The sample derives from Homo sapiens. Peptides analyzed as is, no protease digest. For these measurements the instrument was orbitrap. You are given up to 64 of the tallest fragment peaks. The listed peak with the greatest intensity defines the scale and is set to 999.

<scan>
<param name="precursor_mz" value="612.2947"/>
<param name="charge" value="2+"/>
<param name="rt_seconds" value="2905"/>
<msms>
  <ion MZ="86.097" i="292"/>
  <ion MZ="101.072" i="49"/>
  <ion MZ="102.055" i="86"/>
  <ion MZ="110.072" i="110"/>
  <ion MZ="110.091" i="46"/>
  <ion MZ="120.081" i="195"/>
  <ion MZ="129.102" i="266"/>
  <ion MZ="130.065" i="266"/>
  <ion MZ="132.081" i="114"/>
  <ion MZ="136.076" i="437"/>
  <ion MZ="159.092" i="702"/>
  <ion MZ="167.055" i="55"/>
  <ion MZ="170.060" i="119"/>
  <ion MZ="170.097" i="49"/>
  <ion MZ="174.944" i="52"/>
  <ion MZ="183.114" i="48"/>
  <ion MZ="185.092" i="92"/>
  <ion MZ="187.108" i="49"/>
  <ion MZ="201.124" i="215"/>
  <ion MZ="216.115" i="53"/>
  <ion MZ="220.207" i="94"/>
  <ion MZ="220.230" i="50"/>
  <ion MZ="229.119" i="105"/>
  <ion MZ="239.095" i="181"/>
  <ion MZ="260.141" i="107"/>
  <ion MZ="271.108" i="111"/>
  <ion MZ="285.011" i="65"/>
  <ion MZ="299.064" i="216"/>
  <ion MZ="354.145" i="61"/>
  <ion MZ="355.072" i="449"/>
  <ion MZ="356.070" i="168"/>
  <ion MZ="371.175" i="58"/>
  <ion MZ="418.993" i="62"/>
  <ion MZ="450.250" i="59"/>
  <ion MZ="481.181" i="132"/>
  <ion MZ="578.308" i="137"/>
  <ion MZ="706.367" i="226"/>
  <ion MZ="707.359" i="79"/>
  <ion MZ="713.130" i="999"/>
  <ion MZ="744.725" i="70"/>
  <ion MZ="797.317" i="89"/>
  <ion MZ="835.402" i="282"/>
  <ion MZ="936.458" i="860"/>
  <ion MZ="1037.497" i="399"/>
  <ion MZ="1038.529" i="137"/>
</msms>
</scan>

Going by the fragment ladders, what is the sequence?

The 2+ precursor ion, m/z 612.2947, has neutral mass 1222.575 Da.

With water plus a proton (19.018) as the starting point, the y ladder from the C-terminus reads:
y 450.250: +431.232 = an unassigned stretch
y 578.308: +128.058 = Q
y 706.367: +128.059 = Q
y 835.402: +129.035 = E
y 936.458: +101.056 = T
y 1037.497: +101.039 = T
Subtracting the last y ion from MH+: 186.09 = W

From these steps alone: WTTEQQ(431.232 Da).

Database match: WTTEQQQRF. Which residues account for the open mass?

QRF weighs 431.228, for the gap of 431.232.
Whole peptide: calculated 1222.573 Da, measured 1222.575.

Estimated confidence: near certain, 99%
Assignments:
450.25 → y3
578.31 → y4
706.37 → y5
835.40 → y6
936.46 → y7
1037.50 → y8
371.18 → b3-H2O
260.14 → a2
101.07 → immonium Q
102.06 → immonium E
120.08 → immonium F
159.09 → immonium W